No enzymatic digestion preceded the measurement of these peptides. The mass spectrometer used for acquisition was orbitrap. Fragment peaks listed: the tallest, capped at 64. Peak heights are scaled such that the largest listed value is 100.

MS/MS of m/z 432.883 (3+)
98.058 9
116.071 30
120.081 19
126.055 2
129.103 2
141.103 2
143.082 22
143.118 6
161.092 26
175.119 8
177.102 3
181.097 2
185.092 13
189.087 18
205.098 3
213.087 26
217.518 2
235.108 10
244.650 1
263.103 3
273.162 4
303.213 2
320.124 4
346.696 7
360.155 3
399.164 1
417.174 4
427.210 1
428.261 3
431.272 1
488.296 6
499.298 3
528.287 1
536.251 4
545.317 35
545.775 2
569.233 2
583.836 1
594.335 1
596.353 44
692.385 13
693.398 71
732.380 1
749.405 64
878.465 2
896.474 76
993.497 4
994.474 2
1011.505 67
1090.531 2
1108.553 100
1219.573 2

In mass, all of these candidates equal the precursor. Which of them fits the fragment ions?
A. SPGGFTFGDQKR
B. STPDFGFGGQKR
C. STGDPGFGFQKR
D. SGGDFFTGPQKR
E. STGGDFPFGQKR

B. Ion matches (b and y): 4 for A, 14 for B, 5 for C, 3 for D and 7 for E.

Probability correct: 99%
Fragment matches: y10 1108.553, y8 896.474, y9 1011.505, y7 749.405, y5 545.317, int. PD 213.087, a2 161.092, F immonium 120.081, b2 189.087, int. PD-CO 185.092, y6 692.385, int. DF-CO 235.108, y1 175.119, y6++ 346.696, y4 488.296, y5++ 273.162, y9-H2O 993.497, int. DFG 320.124, int. PDF 360.155, int. DF 263.103, int. FG 205.098, int. FG-CO 177.102, y2 303.213, y10-H2O++ 545.775, y10-H2O 1090.531, y9-NH3 994.474, y5-NH3 528.287, y3 431.272, precursor-NH3+++ 427.210, y4++ 244.650, y7-NH3 732.380